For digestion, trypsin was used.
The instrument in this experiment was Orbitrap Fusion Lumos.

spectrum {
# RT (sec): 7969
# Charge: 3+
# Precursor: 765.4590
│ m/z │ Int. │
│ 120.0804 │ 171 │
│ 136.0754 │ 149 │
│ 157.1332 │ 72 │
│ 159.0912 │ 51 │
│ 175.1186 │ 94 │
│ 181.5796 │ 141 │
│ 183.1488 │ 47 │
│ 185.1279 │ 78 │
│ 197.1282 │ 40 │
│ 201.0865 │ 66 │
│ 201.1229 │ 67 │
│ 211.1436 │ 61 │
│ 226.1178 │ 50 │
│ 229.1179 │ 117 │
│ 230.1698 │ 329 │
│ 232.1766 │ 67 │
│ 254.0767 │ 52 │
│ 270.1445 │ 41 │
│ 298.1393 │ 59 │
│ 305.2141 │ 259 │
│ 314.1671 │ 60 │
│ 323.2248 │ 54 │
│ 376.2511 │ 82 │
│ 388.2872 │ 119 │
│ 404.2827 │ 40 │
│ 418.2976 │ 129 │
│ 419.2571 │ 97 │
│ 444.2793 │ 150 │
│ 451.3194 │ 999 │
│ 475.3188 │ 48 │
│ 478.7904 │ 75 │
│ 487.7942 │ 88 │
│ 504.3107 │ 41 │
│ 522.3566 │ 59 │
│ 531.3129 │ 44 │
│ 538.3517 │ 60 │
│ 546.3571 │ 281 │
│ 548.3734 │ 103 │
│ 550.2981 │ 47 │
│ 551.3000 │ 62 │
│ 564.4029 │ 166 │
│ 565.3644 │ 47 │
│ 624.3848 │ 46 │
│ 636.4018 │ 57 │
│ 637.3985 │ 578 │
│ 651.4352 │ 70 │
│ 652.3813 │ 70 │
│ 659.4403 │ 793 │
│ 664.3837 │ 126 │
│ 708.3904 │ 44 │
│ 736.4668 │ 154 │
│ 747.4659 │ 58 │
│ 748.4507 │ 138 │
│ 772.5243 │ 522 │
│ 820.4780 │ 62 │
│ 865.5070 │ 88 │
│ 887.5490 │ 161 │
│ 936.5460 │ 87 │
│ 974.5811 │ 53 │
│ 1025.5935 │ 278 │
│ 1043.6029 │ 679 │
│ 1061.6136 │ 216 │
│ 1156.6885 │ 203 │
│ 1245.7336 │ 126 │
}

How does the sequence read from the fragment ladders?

The precursor's neutral mass is 2293.355 Da, given m/z 765.4590 and charge 3+.

For the y series, read from the C-terminus and start from water plus a proton (19.018):
y1 451.3194: +432.3016 = K(+304.21)
y2 637.3985: +186.0791 = W
y3 736.4668: +99.0683 = V
y4 865.5070: +129.0402 = E
y5 936.5460: +71.0390 = A
Step from the last y ion to MH+: 1357.82 = an unresolved gap

The b ions, taken from the N-terminus, build up from a proton (1.007):
b1 418.2976: +417.2903 = L/I with the terminal +304.21
b2 475.3188: +57.0212 = G
b3 546.3571: +71.0383 = A
b4 659.4403: +113.0832 = L/I
b5 772.5243: +113.0840 = L/I
b6 887.5490: +115.0247 = D
b7 974.5811: +87.0321 = S
b8 1061.6136: +87.0325 = S
b10 1245.7336: +184.1200 = a gap that may be A + L/I (this step gives no order)

Between the cleavages of b 1245.7336 and y 936.5460, by the precursor mass: 113.09 = L/I

Together the steps give (+304.21)-LGALLDSS[184.1200 Da]LAEVWK(+304.21), with each open stretch written as its mass. Read L as L or I.

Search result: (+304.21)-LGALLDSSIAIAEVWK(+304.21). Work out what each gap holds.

IA accounts for the 184.1200 gap (calc. 184.121).
Peptide mass: 2293.354 Da (calculated).

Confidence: very high, 99%
Explained peaks:
- AL-CO internal, 157.1332
- imm W, 159.0912
- AL internal, 185.1279
- AE internal, 201.0865
- SI internal, 201.1229
- LD internal, 229.1179
- intact tag, 305.2141
- b1, 418.2976
- y1, 451.3194
- b2, 475.3188
- b3, 546.3571
- y2, 637.3985
- y9-NH3^2+, 652.3813
- b4, 659.4403
- y3, 736.4668
- b5, 772.5243
- y4, 865.5070
- b6, 887.5490
- y5, 936.5460
- b7, 974.5811
- b8-H2O, 1043.6029
- b8, 1061.6136
- b9-H2O, 1156.6885
- b10, 1245.7336